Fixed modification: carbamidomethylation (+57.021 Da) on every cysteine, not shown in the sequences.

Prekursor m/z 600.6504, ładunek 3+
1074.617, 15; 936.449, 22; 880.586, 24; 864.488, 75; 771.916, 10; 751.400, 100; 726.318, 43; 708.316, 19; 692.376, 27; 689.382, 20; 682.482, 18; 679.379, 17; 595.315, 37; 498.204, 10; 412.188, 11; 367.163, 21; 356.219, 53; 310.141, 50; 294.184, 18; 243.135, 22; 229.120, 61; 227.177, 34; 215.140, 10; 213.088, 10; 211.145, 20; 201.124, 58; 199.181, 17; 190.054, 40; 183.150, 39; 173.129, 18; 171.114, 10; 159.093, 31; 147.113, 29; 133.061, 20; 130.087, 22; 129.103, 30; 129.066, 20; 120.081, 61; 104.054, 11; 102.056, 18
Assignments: 751.400: y7, 864.488: y8, 120.081: imm. F, 229.120: b2, 201.124: a2, 310.141: int(PPD), 726.318: b7, 183.150: int(PI-CO), 595.315: y5, 227.177: int(IL), 129.103: y1-H2O, 147.113: y1, 692.376: y13(2+), 130.087: y1-NH3, 936.449: b9, 367.163: int(GPPD), 211.145: int(PI), 708.316: b7-H2O, 294.184: y2, 102.056: imm. E, 199.181: int(IL-CO), 1074.617: y10, 104.054: imm. M, 213.088: int(PD), 171.114: int(LG)
Best candidate: VEMGPPDPILGVTEAFK
Confidence: 0.99
Theoretical neutral mass: 1798.9175 Da
Precursor mass error: +6.6 ppm
Share of listed intensity explained: 72%
Protein's organism: Homo sapiens
Measured neutral mass: 1798.929 Da
Residues whose order the peaks leave open: V1-E2, M3-G4, P5-D7, P8-I9, G11-V12, T13-A15

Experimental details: The analysed material came from Homo sapiens. Recorded for this sample: material: colorectal tissue, microdissected cells (FFPE); clinical group: adenoma. Spectra were acquired by HCD fragmentation.